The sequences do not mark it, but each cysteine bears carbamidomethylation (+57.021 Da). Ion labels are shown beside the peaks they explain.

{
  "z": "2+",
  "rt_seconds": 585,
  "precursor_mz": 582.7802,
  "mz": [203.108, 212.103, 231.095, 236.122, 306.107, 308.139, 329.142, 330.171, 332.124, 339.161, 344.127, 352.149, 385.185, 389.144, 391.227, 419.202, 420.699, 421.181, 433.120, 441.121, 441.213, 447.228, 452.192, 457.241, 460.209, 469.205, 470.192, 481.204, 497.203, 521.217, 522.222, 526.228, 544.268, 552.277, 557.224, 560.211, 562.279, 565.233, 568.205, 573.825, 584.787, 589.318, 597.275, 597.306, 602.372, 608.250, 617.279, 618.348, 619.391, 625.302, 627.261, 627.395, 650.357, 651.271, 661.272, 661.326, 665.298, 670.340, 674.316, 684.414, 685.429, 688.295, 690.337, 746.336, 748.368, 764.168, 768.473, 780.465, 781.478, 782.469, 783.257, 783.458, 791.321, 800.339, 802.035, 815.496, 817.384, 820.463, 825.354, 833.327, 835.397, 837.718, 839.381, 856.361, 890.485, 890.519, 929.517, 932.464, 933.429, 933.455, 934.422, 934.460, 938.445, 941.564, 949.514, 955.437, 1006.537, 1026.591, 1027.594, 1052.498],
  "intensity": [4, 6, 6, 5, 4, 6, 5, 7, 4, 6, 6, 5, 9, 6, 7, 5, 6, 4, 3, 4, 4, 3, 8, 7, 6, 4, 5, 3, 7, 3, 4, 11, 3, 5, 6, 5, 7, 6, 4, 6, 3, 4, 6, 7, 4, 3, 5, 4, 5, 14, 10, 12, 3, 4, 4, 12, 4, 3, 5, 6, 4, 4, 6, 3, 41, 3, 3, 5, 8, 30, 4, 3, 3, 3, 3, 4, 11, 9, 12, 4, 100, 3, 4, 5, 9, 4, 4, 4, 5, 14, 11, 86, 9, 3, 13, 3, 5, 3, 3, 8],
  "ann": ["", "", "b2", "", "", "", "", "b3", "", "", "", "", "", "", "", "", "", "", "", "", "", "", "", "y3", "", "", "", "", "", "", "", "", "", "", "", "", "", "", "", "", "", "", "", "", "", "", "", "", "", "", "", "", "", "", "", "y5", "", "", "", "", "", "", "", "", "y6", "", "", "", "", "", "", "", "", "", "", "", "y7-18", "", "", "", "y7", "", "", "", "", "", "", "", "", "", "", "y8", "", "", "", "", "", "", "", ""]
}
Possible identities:
1) TEVSSGFFYK, probability 0.99
Molecular formula: C55H77N11O17
Theoretical neutral mass: 1163.5499 Da
Mass error: -3.5 ppm
Bonds covered: 5 of 9
Protein match: T-complex protein 1 subunit zeta-2 (Cct6b, Q61390)
Location: 242-251
Organism: Mus musculus
Neutral mass: 1163.546 Da

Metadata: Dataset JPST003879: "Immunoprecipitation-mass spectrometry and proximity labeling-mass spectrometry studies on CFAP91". The biological source of the sample is Mus musculus. The sample: method: nanoLC-MS/MS, timsTOF Pro. Protease for the digest: trypsin.